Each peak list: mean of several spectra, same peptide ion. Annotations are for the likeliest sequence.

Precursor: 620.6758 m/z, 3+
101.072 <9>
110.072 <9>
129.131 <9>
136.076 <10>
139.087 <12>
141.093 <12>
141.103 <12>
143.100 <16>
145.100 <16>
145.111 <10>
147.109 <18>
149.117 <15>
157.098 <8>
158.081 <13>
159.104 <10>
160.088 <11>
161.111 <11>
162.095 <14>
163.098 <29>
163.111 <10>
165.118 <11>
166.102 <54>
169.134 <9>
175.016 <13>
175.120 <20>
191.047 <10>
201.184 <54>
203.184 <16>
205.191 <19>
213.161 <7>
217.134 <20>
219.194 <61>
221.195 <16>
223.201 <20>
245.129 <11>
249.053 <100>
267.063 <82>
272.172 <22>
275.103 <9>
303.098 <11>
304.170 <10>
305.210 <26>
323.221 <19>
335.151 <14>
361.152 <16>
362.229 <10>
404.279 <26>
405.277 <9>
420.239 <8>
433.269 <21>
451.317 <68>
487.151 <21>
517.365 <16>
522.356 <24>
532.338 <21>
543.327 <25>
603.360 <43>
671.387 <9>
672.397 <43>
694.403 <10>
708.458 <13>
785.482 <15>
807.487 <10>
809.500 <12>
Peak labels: 175.120 = y1, 543.327 = y5, 272.172 = y5++, 671.387 = y6, 404.279 = b1, 517.365 = b2, 101.072 = imm. Q, 305.210 = tag ion, 405.277 = b1 isotope
Interpretation: [+304.2054]-VLLNN[+0.9840]NSEQPIGTR
P(correct): 40%
Lower-ranked matches: [+304.2054]-VLLN[+0.9840]NNSEQPIGTR, probability 25%; [+304.2054]-VLLNNN[+0.9840]SEQPIGTR, probability 25%
The site of the modification is ambiguous.
From protein: Large ribosomal subunit protein uL14 (rplN, P0ADY3)
Protein positions: 85-98
Taxon: Escherichia coli

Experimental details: In terms of species, the sample is from Escherichia coli. Ion dissociation was performed by HCD.